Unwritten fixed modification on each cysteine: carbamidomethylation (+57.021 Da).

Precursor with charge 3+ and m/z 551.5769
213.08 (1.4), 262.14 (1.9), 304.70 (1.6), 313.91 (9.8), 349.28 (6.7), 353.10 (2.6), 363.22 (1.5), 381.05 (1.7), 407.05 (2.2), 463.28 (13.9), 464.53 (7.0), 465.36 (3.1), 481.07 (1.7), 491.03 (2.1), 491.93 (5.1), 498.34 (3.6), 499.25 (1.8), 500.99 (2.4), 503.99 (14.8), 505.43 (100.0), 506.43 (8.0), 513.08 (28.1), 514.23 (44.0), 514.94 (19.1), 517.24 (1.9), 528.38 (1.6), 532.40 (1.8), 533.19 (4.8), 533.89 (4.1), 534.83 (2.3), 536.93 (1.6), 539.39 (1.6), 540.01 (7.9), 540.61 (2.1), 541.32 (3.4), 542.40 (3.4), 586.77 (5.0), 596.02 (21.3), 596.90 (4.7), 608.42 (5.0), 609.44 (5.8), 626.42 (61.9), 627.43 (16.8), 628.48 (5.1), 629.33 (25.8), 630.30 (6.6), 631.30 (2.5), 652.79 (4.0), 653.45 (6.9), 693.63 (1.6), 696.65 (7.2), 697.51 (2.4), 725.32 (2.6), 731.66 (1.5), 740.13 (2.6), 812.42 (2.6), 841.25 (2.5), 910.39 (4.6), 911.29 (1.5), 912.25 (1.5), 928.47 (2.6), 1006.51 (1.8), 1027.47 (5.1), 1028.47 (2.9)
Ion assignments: y3+ +SSR at 349.28, y4+ +N at 463.28, y5+ +Y at 626.42, y5++ at 313.91, y6+ +V at 725.32, y7+ +S at 812.42, y9++ +PD at 513.08, b4+ at 498.34, b5+ +M at 629.33, b8+ +PDS at 928.47, b9+ +V at 1027.47, b9++ at 514.23, b10++ +Y at 596.02, b11++ +N at 652.79, y5-H2O+ at 608.42, y9-H2O++ at 503.99, b9-H2O++ at 505.43, y5+ iso1 at 627.43, b5+ iso1 at 630.30, b9+ iso1 at 1028.47
Leading candidate: HCSLMPDSVYNSSR
Certainty: 99%
Competing matches: none found
PTMs: only the fixed ones | Chemical formula: C67H105N21O24S2 | Calculated mass: 1651.7083 Da | Precursor error: +0.4 ppm | Intensity explained: 71% | Backbone bonds with an ion: 7 of 13 | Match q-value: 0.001 | Precursor neutral mass: 1651.709 Da | Order taken from the database: H1-L4, P6-D7, S12-R14

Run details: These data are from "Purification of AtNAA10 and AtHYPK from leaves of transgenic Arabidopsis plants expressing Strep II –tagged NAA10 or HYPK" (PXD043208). Species of origin: Arabidopsis thaliana. Leaf proteins extracted in Tris buffer, Strep-Tactin XT affinity purification, biotin elution, SDS-PAGE whole-lane in-gel trypsin digestion; nanoLC C18 60 min gradient, Q Exactive HF data-dependent MS/MS, Proteome Discoverer Sequest HT. Recorded for this sample: material: leaf; time: 6 weeks after germination; medium: soil, short-day; extract: Strep-Tactin XT affinity pull-down eluate. Proteolysis: trypsin. Instrument = Q Exactive HF; fragmentation = CID. Fragment m/z values are accurate only to about 0.5.